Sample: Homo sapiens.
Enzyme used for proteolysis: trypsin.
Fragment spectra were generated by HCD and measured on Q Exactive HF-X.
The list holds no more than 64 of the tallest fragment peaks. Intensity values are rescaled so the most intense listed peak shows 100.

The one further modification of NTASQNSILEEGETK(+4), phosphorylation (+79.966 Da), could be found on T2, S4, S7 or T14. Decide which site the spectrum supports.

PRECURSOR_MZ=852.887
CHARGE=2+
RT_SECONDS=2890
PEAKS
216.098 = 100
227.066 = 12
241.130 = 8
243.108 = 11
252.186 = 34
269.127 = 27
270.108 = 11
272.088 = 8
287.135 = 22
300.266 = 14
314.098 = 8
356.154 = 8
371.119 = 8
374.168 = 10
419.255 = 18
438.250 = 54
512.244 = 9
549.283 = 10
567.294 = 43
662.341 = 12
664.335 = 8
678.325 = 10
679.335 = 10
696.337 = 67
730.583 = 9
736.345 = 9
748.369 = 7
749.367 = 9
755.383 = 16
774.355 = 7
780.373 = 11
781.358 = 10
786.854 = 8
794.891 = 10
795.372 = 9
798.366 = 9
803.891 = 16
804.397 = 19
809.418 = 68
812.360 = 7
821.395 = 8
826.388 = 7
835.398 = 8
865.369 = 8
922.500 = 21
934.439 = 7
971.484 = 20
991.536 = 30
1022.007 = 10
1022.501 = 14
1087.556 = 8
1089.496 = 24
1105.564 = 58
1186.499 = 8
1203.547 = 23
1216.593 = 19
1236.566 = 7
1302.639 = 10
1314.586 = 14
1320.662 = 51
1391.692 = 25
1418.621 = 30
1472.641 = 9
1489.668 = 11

A modification at S7 accounts for b4 at 374.168, y9 at 1089.496 and y10 at 1203.547, whereas one at S4 does not. b2 at 216.098, y9 at 1089.496 and y12 at 1418.621 will fit S7 but will not fit T2. The ions y4 at 438.250, y6 at 696.337 and y7 at 809.418 fit S7 and not T14. It is on S7, making the peptide NTASQNS(ph)ILEEGETK(+4).

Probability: 0.99
Peak labels: 216.098 b2; 243.108 int(QN); 252.186 y2; 269.127 b3-H2O; 270.108 b3-NH3; 287.135 b3; 356.154 b4-H2O; 374.168 b4; 438.250 y4; 549.283 y5-H2O; 567.294 y5; 678.325 y6-H2O; 696.337 y6; 736.345 y13-H2O++; 786.854 y14-H2O++; 798.366 b8-H3PO4; 803.891 parent-H3PO4++; 804.397 parent-H3PO4++ isotope; 809.418 y7; 922.500 y8; 991.536 y9-H3PO4; 1089.496 y9; 1105.564 y10-H3PO4; 1186.499 y10-NH3; 1203.547 y10; 1314.586 y11-NH3; 1320.662 y12-H3PO4; 1391.692 y13-H3PO4; 1418.621 y12; 1472.641 y13-NH3; 1489.668 y13